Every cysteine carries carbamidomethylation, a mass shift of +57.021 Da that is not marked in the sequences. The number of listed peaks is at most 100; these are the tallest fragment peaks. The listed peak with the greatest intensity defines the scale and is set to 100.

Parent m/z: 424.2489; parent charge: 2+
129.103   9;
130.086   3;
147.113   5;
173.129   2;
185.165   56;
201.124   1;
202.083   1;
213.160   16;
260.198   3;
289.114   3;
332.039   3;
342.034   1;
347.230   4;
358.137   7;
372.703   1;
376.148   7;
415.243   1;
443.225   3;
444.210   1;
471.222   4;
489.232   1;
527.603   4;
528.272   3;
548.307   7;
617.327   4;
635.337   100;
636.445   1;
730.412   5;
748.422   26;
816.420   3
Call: VLSSNSLK (0.99)
Modifications: none | Monoisotopic mass: 846.4811 Da | Precursor mass error: +2.6 ppm | Cleavages seen: 6 of 7 | Observed mass: 846.483 Da
Labelled peaks:
147.113 → y1
260.198 → y2
347.230 → y3
548.307 → y5
635.337 → y6
748.422 → y7
213.160 → b2
129.103 → y1-H2O
130.086 → y1-NH3
617.327 → y6-H2O
730.412 → y7-H2O
185.165 → a2
415.243 → parent-H2O^2
173.129 → int. LS-CO
201.124 → int. LS
202.083 → int. SN
289.114 → int. SSN
376.148 → int. SSNS

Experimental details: This sample is of Homo sapiens origin. The method of fragmentation was HCD.